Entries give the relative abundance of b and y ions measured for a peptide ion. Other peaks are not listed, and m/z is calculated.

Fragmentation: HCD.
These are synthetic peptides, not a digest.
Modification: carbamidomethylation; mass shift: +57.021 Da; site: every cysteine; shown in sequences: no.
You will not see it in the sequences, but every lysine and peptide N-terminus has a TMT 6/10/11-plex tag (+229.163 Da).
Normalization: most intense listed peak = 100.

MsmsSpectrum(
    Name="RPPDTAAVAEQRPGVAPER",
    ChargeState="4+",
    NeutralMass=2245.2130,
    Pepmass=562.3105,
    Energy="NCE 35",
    ms2=[(175.1190, 33, "y1"), (193.6393, 1, "b1 2+"), (290.6920, 1, "b3 2+"), (348.2055, 100, "b4 2+"), (363.2007, 7, "y7 2+"), (386.2713, 4, "b1"), (398.7294, 4, "b5 2+"), (401.2143, 5, "y3"), (434.2479, 4, "b6 2+"), (441.2512, 3, "y8 2+"), (469.7665, 17, "b7 2+"), (472.2514, 6, "y4"), (505.2805, 58, "y9 2+"), (507.9493, 21, "b12 3+"), (519.3007, 23, "b8 2+"), (540.3003, 1, "b13 3+"), (554.8193, 25, "b9 2+"), (559.3074, 3, "b14 3+"), (569.8018, 5, "y10 2+"), (571.3198, 2, "y5"), (592.3303, 9, "b15 3+"), (605.3204, 26, "y11 2+"), (616.0093, 20, "b16 3+"), (619.3406, 40, "b10 2+"), (620.9903, 3, "y18 3+"), (628.3413, 7, "y6"), (648.3602, 2, "b17 3+"), (654.8546, 16, "y12 2+"), (683.3698, 7, "b11 2+"), (690.3731, 19, "y13 2+"), (691.3744, 28, "b18 3+"), (695.4038, 2, "b4"), (725.3940, 47, "y7"), (725.8917, 14, "y14 2+"), (761.4204, 3, "b12 2+"), (776.4155, 58, "y15 2+"), (833.9290, 2, "y16 2+"), (867.4886, 1, "b6"), (882.4554, 2, "y17 2+"), (887.9917, 2, "b15 2+"), (923.5103, 4, "b16 2+"), (930.9818, 4, "y18 2+"), (938.5257, 5, "b7"), (1037.5941, 2, "b8")]
)

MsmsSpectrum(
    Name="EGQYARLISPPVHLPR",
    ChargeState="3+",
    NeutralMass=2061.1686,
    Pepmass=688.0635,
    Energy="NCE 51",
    ms2=[(175.1190, 100, "y1"), (261.6610, 5, "y4 2+"), (272.1717, 72, "y2"), (359.2128, 35, "b1"), (385.2558, 16, "y3"), (416.2343, 27, "b2"), (467.7508, 47, "b6 2+"), (522.3147, 15, "y4"), (524.2928, 12, "b7 2+"), (544.2928, 92, "b3"), (580.8349, 14, "b8 2+"), (621.3831, 4, "y5"), (624.3509, 33, "b9 2+"), (707.3562, 41, "b4"), (718.4359, 12, "y6"), (721.4037, 5, "b11 2+"), (778.3933, 24, "b5"), (815.4886, 11, "y7"), (902.5207, 7, "y8"), (1015.6047, 3, "y9")]
)

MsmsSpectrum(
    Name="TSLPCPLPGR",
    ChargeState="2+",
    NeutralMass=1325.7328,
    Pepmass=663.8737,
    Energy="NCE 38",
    ms2=[(175.1190, 50, "y1"), (232.1404, 4, "y2"), (270.1686, 2, "y5 2+"), (329.1932, 59, "y3"), (331.2179, 42, "b1"), (398.7104, 2, "y7 2+"), (418.2499, 77, "b2"), (442.2773, 3, "y4"), (531.3340, 100, "b3"), (539.3300, 27, "y5"), (628.3867, 3, "b4"), (699.3607, 5, "y6"), (788.4174, 40, "b5"), (796.4134, 53, "y7"), (885.4702, 3, "b6"), (909.4975, 8, "y8"), (996.5295, 19, "y9"), (998.5542, 11, "b7")]
)

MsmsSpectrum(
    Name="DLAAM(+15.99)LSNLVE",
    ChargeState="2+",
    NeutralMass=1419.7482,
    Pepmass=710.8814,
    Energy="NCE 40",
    ms2=[(148.0604, 8, "y1"), (247.1288, 10, "y2"), (345.1971, 9, "b1"), (458.2812, 13, "b2"), (474.2558, 8, "y4"), (529.3184, 34, "b3"), (600.3555, 100, "b4"), (747.3909, 73, "b5"), (860.4749, 10, "b6"), (947.5070, 4, "b7"), (1061.5498, 8, "b8")]
)

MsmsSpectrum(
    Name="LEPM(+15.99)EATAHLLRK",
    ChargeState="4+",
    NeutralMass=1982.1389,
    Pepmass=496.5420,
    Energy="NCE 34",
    ms2=[(299.2061, 2, "y5 3+"), (322.8852, 1, "y6 3+"), (323.2341, 1, "y3 2+"), (343.2543, 13, "b1"), (356.5677, 2, "y7 3+"), (376.2757, 6, "y1"), (379.7761, 3, "y4 2+"), (380.2468, 2, "y8 3+"), (448.3056, 12, "y5 2+"), (472.2969, 100, "b2"), (483.8241, 24, "y6 2+"), (504.6237, 10, "y11 3+"), (534.3480, 81, "y7 2+"), (569.3496, 12, "b3"), (569.8665, 56, "y8 2+"), (634.3878, 59, "y9 2+"), (707.9055, 4, "y10 2+"), (716.3850, 7, "b4"), (845.4276, 3, "b5")]
)